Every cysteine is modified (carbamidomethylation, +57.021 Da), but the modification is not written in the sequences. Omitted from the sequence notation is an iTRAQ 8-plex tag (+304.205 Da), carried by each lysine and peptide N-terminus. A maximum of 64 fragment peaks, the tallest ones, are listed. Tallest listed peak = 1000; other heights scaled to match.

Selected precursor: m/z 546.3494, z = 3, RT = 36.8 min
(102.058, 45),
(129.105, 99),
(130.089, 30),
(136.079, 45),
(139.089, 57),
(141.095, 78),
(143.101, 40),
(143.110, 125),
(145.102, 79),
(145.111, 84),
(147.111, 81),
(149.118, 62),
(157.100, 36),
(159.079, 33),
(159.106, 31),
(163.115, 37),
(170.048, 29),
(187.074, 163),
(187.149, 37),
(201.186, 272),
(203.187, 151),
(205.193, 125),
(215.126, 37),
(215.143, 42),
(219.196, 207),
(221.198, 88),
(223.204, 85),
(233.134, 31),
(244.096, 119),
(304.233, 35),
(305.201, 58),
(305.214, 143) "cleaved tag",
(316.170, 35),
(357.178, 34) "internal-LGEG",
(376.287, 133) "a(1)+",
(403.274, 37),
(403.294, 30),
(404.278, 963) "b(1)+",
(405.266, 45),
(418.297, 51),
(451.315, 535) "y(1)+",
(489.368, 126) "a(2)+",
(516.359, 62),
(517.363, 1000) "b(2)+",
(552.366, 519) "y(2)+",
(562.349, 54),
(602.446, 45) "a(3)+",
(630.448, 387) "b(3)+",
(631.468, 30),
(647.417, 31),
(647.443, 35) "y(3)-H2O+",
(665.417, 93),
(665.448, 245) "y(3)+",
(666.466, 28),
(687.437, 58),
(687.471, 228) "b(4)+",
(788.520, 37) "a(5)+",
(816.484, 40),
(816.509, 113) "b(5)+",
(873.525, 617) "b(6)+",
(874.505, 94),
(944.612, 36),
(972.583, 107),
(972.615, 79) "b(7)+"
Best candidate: VLLGEGVLTK, probability 50%; or VLIGEGVLTK, probability 50%
Measured neutral mass: 1636.026 Da

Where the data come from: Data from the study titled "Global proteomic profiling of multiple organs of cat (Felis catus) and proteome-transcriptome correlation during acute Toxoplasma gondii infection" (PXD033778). The sample was taken from Felis catus. Sample conditions: time: 7 days post-infection. Digestion protease: trypsin. Measured on TripleTOF 5600.